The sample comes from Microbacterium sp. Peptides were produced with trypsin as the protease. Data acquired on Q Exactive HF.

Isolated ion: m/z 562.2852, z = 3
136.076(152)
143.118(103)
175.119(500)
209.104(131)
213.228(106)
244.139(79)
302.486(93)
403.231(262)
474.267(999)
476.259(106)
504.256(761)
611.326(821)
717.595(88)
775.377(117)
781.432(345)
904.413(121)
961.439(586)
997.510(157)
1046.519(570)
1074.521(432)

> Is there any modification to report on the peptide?
None.

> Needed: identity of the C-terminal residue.
Arginine (R).

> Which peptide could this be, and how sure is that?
{"RSPYPSSEGIHAVER": "confident, 99%"}

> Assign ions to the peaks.
immonium Y 136.076
y1 175.119
int HA 209.104
b2 244.139
y3 403.231
y4 474.267
a4 476.259
b4 504.256
y5 611.326
b7 775.377
y7 781.432
b8 904.413
b9 961.439
y9 997.510
b10 1074.521

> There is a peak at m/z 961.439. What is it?
Ion: b9. m/z: 961.439. Corresponds to the first 9 residues (RSPYPSSEG), charge 1+.

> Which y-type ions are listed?
y1, y3, y4, y5, y7 and y9.

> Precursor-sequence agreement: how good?
The m/z should be 562.2849 in theory, so the error is +0.5 ppm.

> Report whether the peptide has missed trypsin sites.
1 missed: after R1.